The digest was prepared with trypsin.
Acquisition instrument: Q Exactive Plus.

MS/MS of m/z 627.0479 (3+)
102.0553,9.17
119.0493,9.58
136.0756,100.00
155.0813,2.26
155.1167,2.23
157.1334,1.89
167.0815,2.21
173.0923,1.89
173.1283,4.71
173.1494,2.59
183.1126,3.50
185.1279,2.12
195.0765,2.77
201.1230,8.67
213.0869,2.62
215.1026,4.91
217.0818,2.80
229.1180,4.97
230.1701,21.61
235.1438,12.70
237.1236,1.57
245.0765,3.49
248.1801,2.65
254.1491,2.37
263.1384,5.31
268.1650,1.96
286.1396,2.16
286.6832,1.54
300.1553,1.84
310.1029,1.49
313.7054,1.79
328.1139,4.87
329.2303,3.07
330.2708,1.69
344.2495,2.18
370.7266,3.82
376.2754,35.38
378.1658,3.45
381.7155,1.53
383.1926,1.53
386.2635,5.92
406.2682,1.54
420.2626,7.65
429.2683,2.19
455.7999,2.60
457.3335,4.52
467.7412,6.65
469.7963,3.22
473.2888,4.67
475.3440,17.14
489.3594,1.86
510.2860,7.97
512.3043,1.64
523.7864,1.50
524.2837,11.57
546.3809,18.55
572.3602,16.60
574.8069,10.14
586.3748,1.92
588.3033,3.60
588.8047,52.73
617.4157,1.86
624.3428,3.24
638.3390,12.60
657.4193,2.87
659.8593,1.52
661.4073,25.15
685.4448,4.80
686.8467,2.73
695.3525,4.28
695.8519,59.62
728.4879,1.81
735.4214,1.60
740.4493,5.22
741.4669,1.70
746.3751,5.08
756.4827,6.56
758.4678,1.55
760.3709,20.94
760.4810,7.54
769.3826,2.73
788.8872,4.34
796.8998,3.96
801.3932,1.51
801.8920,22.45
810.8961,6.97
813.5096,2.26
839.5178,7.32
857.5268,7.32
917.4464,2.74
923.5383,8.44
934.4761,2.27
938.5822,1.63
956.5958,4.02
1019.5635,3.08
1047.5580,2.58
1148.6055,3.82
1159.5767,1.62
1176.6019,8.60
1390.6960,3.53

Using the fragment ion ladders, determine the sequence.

The precursor, m/z 627.0479 with charge state 3+, has neutral mass 1878.122 Da.

The y-ion series, read from the C-terminus, with a start of 19.018 (water plus a proton):
y1 376.2754: +357.2576 = K(+229.16)
y2 475.3440: +99.0686 = V
y3 546.3809: +71.0369 = A
y4 661.4073: +115.0264 = D
y5 760.4810: +99.0737 = V
y6 923.5383: +163.0573 = Y
Delta (MH+ - last y): 955.59 = a gap of unknown composition

b ions, from the N-terminus, starting at a proton (1.007):
b2 457.3335: +456.3262 = a mass that would fit K(+229.16) + V
b3 572.3602: +115.0267 = D
b4 685.4448: +113.0846 = L/I
b5 756.4827: +71.0379 = A
b6 857.5268: +101.0441 = T
b7 956.5958: +99.0690 = V

These steps get as far as <456.3262>DLATVYVDAVK[TMT6plex], leaving the gaps open. Any L could be I.

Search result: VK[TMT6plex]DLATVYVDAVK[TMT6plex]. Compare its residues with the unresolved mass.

VK[TMT6plex] accounts for the 456.3262 gap (calc. 456.326).
Whole peptide: calculated 1878.123 Da, measured 1878.122.

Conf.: very high, 99%
Interpreted peaks: 136.08 = imm(Y), 230.17 = cleaved tag, 286.14 = VDA internal, 286.68 = b_3 2+, 300.16 = DLA internal, 376.28 = y_1, 378.17 = YVD internal, 420.26 = b_6-H2O 2+, 429.27 = b_6 2+, 457.33 = b_2, 469.80 = b_7-H2O 2+, 475.34 = y_2, 546.38 = y_3, 572.36 = b_3, 586.37 = K[TMT6plex]DL internal, 661.41 = y_4, 685.44 = b_4, 728.49 = a_5, 756.48 = b_5, 760.48 = y_5, 839.52 = b_6-H2O, 857.53 = b_6, 923.54 = y_6, 938.58 = b_7-H2O, 956.60 = b_7